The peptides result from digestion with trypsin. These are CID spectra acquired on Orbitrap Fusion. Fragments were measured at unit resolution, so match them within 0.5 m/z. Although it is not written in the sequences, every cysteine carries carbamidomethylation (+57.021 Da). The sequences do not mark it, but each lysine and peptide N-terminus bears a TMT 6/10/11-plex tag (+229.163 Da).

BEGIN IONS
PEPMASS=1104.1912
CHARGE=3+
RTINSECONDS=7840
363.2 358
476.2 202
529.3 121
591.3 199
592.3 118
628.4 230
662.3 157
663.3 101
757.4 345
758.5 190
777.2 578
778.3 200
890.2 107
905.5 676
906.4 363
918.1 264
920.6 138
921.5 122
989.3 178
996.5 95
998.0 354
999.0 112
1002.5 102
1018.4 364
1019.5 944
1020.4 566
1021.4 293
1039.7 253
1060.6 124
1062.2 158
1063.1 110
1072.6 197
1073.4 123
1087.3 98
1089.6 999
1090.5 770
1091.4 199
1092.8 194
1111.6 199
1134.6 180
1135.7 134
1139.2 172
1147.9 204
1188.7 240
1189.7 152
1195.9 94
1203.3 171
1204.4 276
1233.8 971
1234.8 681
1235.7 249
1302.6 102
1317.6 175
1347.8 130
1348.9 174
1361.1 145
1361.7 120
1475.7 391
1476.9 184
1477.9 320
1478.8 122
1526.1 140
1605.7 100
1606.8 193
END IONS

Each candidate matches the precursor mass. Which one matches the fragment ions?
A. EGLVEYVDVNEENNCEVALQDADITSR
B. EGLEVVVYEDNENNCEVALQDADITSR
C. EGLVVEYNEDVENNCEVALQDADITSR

Option A, EGLVEYVDVNEENNCEVALQDADITSR.

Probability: 99%
Peak identities:
363.2 y3+
476.2 y4+
591.3 y5+
662.3 y6+
777.2 y7+
905.5 y8+
1018.4 y9+
1089.6 y10+
1188.7 y11+
1317.6 y12+
918.1 y16++
1039.7 y18++
529.3 b3+
628.4 b4+
757.4 b5+
920.6 b6+
1019.5 b7+
1134.6 b8+
1233.8 b9+
1347.8 b10+
1605.7 b12+
1062.2 b16++
1111.6 b17++
1361.1 b22++
1072.6 y10-NH3+
758.5 b5+ isotope
778.3 y7+ isotope
906.4 y8+ isotope
1020.4 b7+ isotope
1073.4 y10-NH3+ isotope
1090.5 y10+ isotope
1135.7 b8+ isotope
1189.7 y11+ isotope
1234.8 b9+ isotope